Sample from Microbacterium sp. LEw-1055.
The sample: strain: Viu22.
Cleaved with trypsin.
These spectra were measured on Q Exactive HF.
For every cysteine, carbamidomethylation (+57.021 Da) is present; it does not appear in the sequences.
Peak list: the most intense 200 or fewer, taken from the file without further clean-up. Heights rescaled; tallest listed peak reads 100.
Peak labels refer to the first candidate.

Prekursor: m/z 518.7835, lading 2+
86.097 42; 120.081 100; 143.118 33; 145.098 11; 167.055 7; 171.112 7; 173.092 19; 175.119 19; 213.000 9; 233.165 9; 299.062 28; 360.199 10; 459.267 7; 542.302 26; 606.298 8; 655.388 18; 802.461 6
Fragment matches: 120.081 = imm. F, 86.097 = imm. L/I, 143.118 = a2, 542.302 = y5-CH4SO, 175.119 = y1, 655.388 = y6-CH4SO, 360.199 = y3, 606.298 = y5, 171.112 = b2, 459.267 = y4, 802.461 = y7-CH4SO
Interpretation: GLFLM(+15.99)VGQR
Probability correct: 0.99
Modified residues: oxidation on M5
Elemental formula: C46H77N13O12S
Theoretical neutral mass: 1035.5535 Da
Mass error: -1.0 ppm
Bond coverage: 5 of 8
Measured neutral mass: 1035.552 Da
Order not fixed by the main ion series: G1-L2, F3-L4, G7-Q8